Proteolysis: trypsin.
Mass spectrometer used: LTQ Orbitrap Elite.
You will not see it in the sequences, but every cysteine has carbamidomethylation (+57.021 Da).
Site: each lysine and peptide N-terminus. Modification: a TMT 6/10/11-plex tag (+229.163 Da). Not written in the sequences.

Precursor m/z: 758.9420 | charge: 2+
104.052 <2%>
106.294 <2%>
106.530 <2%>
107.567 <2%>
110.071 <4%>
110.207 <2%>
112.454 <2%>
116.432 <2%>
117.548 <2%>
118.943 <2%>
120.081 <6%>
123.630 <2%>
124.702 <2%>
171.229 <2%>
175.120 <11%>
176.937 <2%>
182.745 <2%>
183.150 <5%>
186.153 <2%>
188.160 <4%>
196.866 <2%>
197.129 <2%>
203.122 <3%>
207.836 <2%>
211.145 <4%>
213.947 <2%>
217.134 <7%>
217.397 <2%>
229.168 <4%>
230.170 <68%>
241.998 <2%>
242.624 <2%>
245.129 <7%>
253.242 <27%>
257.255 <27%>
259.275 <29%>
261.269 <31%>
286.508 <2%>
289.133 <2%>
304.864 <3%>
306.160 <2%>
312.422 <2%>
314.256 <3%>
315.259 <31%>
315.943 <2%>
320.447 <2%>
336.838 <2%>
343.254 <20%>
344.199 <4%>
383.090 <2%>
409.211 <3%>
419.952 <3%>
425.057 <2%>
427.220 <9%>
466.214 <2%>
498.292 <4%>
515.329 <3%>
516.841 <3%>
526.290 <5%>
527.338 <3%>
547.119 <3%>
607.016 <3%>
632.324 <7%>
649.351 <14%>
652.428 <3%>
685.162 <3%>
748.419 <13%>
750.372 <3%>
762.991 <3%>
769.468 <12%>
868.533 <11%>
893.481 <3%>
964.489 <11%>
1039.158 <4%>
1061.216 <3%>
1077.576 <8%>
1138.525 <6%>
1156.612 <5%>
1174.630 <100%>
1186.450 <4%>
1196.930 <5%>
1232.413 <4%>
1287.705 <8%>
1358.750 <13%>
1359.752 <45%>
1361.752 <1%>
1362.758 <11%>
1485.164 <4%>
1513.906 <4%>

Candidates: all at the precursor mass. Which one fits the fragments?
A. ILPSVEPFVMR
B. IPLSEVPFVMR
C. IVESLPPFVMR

Option B, IPLSEVPFVMR.

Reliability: near certain, 99%
Peak identities: {"104.052": "Imm-M", "120.081": "Imm-F", "175.120": "y1", "230.170": "cleaved tag", "289.133": "y2-NH3", "306.160": "y2", "315.259": "a1", "343.254": "b1", "344.199": "internal-VPF", "427.220": "internal-PLSE", "526.290": "internal-PLSEV", "632.324": "y5-NH3", "649.351": "y5", "748.419": "y6", "769.468": "b5", "868.533": "b6", "964.489": "y8", "1077.576": "y9", "1156.612": "y10-H2O", "1174.630": "y10"}